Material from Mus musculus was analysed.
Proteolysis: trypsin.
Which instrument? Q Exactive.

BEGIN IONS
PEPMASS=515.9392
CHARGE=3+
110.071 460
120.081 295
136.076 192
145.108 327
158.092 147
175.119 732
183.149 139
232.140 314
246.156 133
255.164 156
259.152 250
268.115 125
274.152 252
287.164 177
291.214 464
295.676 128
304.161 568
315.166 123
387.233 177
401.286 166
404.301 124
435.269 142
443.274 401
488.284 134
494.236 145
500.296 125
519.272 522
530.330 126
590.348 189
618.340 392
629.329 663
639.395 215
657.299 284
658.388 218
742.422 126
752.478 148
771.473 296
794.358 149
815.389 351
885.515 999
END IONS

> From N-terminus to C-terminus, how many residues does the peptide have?
12 residues.

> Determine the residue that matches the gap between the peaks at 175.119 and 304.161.
A difference of 129.042 is observed; it matches glutamate (E), residue mass 129.043.

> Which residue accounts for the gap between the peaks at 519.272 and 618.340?
The peaks are 99.068 apart, matching valine (V) with residue mass 99.068.

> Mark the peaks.
y1	175.119
y2	304.161
y5	629.329
y5^2+	315.166
y7	815.389
b3	519.272
b4	618.340
y1-NH3	158.092
a4	590.348
intact tag	145.108

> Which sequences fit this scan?
[iTRAQ4plex]-IM[Oxidation]NVIGEPIDER
How sure: 99%

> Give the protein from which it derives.
ATP synthase F(1) complex catalytic subunit beta, mitochondrial (Atp5f1b, P56480), residues 144 to 155.

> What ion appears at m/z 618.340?
That peak, m/z 618.340, is b4: the first 4 residues (IMNV), charge 1+.